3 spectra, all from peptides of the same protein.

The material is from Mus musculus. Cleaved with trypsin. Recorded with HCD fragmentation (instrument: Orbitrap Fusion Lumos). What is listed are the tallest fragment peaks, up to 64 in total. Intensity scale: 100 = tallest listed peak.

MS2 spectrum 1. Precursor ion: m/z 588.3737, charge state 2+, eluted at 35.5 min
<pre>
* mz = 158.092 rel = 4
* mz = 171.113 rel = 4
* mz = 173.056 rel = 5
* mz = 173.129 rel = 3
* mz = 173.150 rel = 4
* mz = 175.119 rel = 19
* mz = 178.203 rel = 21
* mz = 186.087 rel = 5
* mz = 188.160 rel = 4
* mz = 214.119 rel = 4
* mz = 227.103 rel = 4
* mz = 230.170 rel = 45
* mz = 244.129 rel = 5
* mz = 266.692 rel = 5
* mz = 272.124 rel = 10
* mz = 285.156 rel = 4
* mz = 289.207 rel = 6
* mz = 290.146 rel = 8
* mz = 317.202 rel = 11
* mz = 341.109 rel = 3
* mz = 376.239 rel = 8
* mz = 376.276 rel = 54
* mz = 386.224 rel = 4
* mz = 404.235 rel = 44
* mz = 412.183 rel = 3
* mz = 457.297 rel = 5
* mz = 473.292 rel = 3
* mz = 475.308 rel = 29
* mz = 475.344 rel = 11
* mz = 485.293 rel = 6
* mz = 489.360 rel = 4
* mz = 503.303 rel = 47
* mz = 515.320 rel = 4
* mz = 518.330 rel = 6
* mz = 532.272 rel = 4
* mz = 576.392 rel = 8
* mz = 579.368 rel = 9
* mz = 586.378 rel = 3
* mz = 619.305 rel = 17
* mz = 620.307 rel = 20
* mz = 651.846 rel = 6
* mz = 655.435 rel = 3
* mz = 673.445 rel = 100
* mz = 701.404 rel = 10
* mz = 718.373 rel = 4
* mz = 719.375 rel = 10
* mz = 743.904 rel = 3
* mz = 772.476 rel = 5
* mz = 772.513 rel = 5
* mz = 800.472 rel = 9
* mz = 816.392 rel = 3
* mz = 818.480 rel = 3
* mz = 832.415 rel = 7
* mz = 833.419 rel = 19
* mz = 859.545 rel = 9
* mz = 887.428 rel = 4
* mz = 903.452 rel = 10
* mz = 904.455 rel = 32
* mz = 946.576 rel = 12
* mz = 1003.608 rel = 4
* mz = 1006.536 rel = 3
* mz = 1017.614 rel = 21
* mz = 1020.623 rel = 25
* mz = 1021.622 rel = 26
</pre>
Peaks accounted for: 376.276 [y1 +K[TMT6plex]], 475.344 [y2 +V], 576.392 [y3 +T], 673.445 [y4 +P], 772.513 [y5 +V], 859.545 [y6 +S], 317.202 [b1 +[TMT6plex]-S], 404.235 [b2 +S], 503.303 [b3 +V], 701.404 [b5 +PT], 800.472 [b6 +V], 655.435 [y4-H2O], 386.224 [b2-H2O], 485.293 [b3-H2O], 289.207 [a1], 376.239 [a2], 475.308 [a3], 772.476 [a6], 579.368 [prec-H2O^2], 230.170 [whole tag]
Putative peptide: [TMT6plex]-SSVPTVK[TMT6plex]
Certainty: secure
Not ruled out: none close

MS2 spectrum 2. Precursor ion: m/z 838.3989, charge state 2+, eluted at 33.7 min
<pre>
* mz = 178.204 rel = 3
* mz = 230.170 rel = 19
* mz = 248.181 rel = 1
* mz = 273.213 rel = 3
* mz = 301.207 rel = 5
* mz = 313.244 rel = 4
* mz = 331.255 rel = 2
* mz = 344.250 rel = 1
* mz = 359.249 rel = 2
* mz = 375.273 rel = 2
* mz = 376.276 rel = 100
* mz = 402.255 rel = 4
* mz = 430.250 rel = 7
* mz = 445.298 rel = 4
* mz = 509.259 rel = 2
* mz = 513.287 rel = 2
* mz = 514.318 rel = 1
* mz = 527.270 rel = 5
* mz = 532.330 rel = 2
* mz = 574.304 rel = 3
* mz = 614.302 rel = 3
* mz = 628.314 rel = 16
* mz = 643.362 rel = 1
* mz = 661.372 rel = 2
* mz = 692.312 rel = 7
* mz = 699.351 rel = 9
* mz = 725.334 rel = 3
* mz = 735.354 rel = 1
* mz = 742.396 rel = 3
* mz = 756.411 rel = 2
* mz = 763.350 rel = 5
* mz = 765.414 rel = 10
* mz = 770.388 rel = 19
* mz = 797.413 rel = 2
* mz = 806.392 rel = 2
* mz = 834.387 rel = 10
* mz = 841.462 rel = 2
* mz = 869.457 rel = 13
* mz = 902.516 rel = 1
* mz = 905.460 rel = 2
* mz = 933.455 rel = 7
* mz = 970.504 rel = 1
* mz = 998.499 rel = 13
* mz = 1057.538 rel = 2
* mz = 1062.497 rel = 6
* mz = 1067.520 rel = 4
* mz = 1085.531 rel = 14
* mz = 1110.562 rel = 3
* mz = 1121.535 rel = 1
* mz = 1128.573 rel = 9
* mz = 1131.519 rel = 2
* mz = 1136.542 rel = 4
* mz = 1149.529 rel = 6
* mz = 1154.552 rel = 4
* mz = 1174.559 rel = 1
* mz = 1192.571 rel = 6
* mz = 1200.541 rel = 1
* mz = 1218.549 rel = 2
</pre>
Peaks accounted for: 376.276 [y1 +K[TMT6plex]], 527.270 [y2 +C[Trioxidation]], 614.302 [y3 +S], 301.207 [b1 +[TMT6plex]-A], 430.250 [b2 +E], 692.312 [b4 +M[Oxidation]D], 763.350 [b5 +A], 834.387 [b6 +A], 933.455 [b7 +V], 1062.497 [b8 +E], 1149.529 [b9 +S], 359.249 [y1-NH3], 509.259 [y2-H2O], 725.334 [y4-H2O], 513.287 [b3-CH4SO], 628.314 [b4-CH4SO], 699.351 [b5-CH4SO], 770.388 [b6-CH4SO], 869.457 [b7-CH4SO], 998.499 [b8-CH4SO], 1085.531 [b9-CH4SO], 1131.519 [b9-H2O], 273.213 [a1], 402.255 [a2], 735.354 [a5], 806.392 [a6], 905.460 [a7], 1121.535 [a9], 230.170 [whole tag]
Putative peptide: [TMT6plex]-AEM[Oxidation]DAAVESC[Trioxidation]K[TMT6plex]
Certainty: probable
Not ruled out: none close

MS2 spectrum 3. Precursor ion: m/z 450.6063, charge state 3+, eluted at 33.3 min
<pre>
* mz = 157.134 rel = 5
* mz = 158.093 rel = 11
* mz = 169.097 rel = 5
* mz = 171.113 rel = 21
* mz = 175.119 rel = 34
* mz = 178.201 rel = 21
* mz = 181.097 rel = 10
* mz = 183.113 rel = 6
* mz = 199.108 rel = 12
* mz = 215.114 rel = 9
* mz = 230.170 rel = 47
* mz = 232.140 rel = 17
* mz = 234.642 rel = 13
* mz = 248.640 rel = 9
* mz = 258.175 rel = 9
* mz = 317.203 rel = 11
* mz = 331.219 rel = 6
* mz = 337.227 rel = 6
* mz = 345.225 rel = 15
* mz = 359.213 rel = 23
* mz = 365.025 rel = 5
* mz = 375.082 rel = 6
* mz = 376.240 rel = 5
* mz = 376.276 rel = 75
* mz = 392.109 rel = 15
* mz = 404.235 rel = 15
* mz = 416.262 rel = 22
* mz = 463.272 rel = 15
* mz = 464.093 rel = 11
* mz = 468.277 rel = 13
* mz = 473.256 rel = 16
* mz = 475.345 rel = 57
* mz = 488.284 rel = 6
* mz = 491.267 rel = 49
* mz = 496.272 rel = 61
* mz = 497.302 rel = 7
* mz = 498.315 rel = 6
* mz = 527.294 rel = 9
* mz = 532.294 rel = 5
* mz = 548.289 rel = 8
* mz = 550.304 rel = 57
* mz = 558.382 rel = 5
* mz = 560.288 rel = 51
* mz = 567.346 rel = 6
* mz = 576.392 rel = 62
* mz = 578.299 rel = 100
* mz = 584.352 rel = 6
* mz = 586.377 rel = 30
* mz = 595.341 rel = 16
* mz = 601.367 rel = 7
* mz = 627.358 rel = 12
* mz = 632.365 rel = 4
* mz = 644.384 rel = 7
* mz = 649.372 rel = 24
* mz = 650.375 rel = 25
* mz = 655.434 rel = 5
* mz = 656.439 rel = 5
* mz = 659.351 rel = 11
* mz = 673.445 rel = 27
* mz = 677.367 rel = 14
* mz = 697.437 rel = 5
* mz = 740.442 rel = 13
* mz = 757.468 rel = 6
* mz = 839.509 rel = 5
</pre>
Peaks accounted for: 376.276 [y1 +K[TMT6plex]], 475.345 [y2 +V], 576.392 [y3 +T], 673.445 [y4 +P], 337.227 [y4^2], 317.203 [b1 +[TMT6plex]-S], 404.235 [b2 +S], 491.267 [b3 +S], 578.299 [b4 +S], 677.367 [b5 +V], 558.382 [y3-H2O], 655.434 [y4-H2O], 473.256 [b3-H2O], 560.288 [b4-H2O], 659.351 [b5-H2O], 376.240 [a2], 463.272 [a3], 550.304 [a4], 649.372 [a5], 171.113 [int. PT-CO], 181.097 [int. PT-H2O], 199.108 [int. PT], 230.170 [whole tag]
Putative peptide: [TMT6plex]-SSSSVPTVK[TMT6plex]
Certainty: secure
Not ruled out: none close

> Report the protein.
Methylmalonate-semialdehyde/malonate-semialdehyde dehydrogenase [acylating], mitochondrial (Aldh6a1, Q9EQ20).

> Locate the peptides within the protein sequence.
SSSSVPTVK (33-41), SSVPTVK (35-41), AEMDAAVESCK (77-87).

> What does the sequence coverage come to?
In residues: 20 of 535, or 4%.